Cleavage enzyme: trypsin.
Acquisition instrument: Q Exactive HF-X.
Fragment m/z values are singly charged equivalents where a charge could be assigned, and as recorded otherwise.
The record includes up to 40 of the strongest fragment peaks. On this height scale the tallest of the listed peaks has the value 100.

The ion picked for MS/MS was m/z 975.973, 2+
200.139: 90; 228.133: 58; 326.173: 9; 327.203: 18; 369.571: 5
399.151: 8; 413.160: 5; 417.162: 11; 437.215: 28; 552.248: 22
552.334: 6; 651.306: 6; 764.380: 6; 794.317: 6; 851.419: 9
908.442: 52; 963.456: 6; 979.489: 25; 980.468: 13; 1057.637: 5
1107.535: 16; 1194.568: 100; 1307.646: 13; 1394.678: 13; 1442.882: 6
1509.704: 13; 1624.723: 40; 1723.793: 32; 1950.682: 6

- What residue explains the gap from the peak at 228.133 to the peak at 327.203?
  Difference 99.070, in line with valine (V) (residue mass 99.068).

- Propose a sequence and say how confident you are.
  1. NIVDDSISQAGSLVDFDR [0.99]

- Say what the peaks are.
  437.215 (y3+ +FDR), 552.248 (y4+ +D), 651.306 (y5+ +V), 764.380 (y6+ +L), 851.419 (y7+ +S), 908.442 (y8+ +G), 979.489 (y9+ +A), 1107.535 (y10+ +Q), 1194.568 (y11+ +S), 1307.646 (y12+ +I), 1394.678 (y13+ +S), 1509.704 (y14+ +D), 1624.723 (y15+ +D), 1723.793 (y16+ +V), 228.133 (b2+ +NI), 327.203 (b3+ +V), 200.139 (a2+), 417.162 (VDDS internal)

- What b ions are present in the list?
  b2 and b3.

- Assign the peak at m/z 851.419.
  At m/z 851.419: y7+, corresponding to the last 7 residues (SLVDFDR), charge 1+.

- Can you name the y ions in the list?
  y3, y4, y5, y6, y7, y8, y9, y10, y11, y12, y13, y14, y15 and y16.

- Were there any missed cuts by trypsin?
  Missed cleavages: none.